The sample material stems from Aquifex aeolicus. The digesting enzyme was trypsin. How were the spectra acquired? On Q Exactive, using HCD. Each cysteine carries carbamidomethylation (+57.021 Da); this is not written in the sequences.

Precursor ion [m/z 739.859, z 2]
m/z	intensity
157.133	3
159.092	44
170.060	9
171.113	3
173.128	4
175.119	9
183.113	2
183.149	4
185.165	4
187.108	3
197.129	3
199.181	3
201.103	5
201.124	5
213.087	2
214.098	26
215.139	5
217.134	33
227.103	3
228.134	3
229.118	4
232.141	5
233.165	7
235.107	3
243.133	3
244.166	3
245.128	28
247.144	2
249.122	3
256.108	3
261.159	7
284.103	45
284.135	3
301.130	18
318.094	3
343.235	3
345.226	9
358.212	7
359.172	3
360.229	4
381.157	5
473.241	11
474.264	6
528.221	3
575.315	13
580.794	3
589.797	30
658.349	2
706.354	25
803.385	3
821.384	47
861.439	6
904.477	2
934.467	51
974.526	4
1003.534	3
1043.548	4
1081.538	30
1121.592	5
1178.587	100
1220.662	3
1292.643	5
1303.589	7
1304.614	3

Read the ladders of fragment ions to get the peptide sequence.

For precursor m/z 739.859 and charge 2+: neutral mass 1477.703 Da.

y ladder, read from the C-terminal end, beginning with water plus a proton (19.018):
y1 175.119: +156.101 = R
y2 232.141: +57.022 = G
y3 345.226: +113.085 = L/I
y4 474.264: +129.038 = E
y5 575.315: +101.051 = T
y6 706.354: +131.039 = M
y7 821.384: +115.030 = D
y8 934.467: +113.083 = L/I
y9 1081.538: +147.071 = F
y10 1178.587: +97.049 = P
y11 1292.643: +114.056 = N
The whole peptide (MH+) lies 186.07 above the last y ion, matching W

b fragments, read from the N-terminus, starting with one proton (1.007):
b2 301.130: +300.123 = possibly H + Y, or N + W
b 1304.614: +1003.484 = a gap (residues unknown)
Taking water and the last b ion from MH+ leaves 156.09 = R

So the match is WNPFLDMTEIGR, and its mass works out to 1477.702 Da. Caveat: nothing in these steps tells L from I.

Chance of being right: 99%
Fragment assignments:
159.09  imm(W)
171.11  IG internal
175.12  y1+
201.12  LD-CO internal
215.14  EI-CO internal
217.13  PF-CO internal
229.12  LD internal
232.14  y2+
233.17  FL-CO internal
243.13  EI internal
245.13  PF internal
261.16  FL internal
284.10  b2-NH3+
301.13  b2+
345.23  y3+
358.21  PFL internal
359.17  NPF internal
381.16  b3-NH3+
473.24  PFLD internal
474.26  y4+
528.22  b4-NH3+
575.32  y5+
580.79  y10-H2O++
589.80  y10++
706.35  y6+
821.38  y7+
934.47  y8+
1081.54  y9+
1178.59  y10+
1292.64  y11+
1304.61  b11+